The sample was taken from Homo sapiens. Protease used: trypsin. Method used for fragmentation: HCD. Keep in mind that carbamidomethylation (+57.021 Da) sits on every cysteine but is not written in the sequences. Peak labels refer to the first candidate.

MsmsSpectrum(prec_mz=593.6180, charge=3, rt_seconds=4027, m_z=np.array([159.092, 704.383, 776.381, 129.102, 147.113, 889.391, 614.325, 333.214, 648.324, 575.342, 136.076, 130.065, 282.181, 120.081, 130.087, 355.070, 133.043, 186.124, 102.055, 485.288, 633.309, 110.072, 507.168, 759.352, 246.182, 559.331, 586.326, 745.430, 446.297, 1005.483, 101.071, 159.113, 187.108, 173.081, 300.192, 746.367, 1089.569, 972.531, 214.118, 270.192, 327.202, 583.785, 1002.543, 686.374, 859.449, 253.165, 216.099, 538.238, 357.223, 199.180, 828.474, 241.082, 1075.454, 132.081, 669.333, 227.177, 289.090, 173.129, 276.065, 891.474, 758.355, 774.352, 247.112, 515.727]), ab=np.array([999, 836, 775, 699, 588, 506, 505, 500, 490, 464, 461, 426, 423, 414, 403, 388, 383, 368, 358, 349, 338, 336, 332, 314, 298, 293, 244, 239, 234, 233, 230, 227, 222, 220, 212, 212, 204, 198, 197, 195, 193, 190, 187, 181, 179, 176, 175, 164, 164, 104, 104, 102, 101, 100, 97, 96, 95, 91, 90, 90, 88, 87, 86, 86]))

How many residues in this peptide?
It contains 14 residues.

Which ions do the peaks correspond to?
imm(Q)	101.07
imm(E)	102.06
y1-H2O	129.10
y1-NH3	130.09
imm(C(cam))	133.04
y1	147.11
imm(W)	159.09
y2	246.18
b2-NH3	253.17
b2	270.19
internal ISV-H2O	282.18
internal ISV	300.19
y3	333.21
b3	357.22
y4	446.30
b4	485.29
b8 2+	538.24
y5	575.34
b5	614.33
y6-H2O	686.37
y6	704.38
b6	774.35
b7	889.39
y8	1005.48
b8	1075.45

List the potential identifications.
  LRSQECDWEEISVK: 0.99

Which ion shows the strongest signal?
Assignment for m/z 159.092: imm(W), i.e. the immonium ion of tryptophan.

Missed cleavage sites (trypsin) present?
Count: 1. Location: after R2.